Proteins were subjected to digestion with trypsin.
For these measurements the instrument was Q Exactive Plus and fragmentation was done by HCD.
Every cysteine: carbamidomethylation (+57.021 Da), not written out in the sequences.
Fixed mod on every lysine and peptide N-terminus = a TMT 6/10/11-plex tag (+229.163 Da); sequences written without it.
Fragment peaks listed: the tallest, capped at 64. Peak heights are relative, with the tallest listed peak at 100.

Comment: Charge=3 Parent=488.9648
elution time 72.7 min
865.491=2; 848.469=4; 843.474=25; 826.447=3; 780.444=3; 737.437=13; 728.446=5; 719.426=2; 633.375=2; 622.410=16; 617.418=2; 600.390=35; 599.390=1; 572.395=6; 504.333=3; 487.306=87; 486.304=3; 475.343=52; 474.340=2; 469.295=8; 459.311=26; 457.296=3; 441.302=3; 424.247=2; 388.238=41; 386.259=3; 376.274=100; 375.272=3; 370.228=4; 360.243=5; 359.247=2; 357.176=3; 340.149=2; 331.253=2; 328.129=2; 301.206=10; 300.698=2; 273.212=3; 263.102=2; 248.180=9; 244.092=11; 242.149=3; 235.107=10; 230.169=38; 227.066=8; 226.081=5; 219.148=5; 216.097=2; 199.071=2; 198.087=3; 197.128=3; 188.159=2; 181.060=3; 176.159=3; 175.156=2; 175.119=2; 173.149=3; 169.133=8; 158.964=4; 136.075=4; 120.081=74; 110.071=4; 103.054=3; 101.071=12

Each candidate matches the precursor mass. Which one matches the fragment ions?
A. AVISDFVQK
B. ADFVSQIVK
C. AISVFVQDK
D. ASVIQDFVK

Answer: D

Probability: 0.99
Labelled peaks:
ion	m/z
imm Q	101.071
imm F	120.081
internal-QD-CO	216.097
tag ion	230.169
internal-DF-CO	235.107
internal-IQ	242.149
internal-QD	244.092
internal-DF	263.102
a1	273.212
b1	301.206
internal-IQD	357.176
y1-NH3	359.247
a2	360.243
b2-H2O	370.228
y1	376.274
b2	388.238
y5-H2O(2+)	424.247
a3	459.311
b3-H2O	469.295
y2	475.343
b3	487.306
a4	572.395
b4	600.390
y3	622.410
y4-H2O	719.426
b5	728.446
y4	737.437
b6-NH3	826.447
b6	843.474
y5-NH3	848.469
y5	865.491